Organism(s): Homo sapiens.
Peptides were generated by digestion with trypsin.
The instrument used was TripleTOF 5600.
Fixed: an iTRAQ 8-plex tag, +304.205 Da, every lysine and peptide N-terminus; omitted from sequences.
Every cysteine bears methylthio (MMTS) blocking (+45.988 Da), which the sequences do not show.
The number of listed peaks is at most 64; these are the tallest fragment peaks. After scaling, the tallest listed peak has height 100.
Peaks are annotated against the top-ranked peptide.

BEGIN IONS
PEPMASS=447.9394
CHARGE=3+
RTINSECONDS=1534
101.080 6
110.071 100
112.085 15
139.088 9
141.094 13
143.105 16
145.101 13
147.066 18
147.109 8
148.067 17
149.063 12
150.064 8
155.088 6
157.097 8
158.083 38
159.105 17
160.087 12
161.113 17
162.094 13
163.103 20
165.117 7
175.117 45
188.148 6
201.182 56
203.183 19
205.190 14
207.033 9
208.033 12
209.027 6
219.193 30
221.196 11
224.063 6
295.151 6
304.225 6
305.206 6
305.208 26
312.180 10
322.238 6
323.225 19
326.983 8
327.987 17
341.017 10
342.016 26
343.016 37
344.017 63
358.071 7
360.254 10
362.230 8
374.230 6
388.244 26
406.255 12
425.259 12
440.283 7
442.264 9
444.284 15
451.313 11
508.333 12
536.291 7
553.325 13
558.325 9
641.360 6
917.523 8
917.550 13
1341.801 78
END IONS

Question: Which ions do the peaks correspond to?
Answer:
* 110.07 = imm H
* 175.12 = y1
* 295.15 = y2-NH3
* 312.18 = y2
* 425.26 = y3
* 442.26 = precursor-NH3(3+)
* 536.29 = y4-NH3
* 553.33 = y4
* 558.33 = b2-NH3
* 917.55 = b5
* 1341.80 = precursor

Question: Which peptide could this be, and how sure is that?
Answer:
- RNTLQLHR | firm, 98%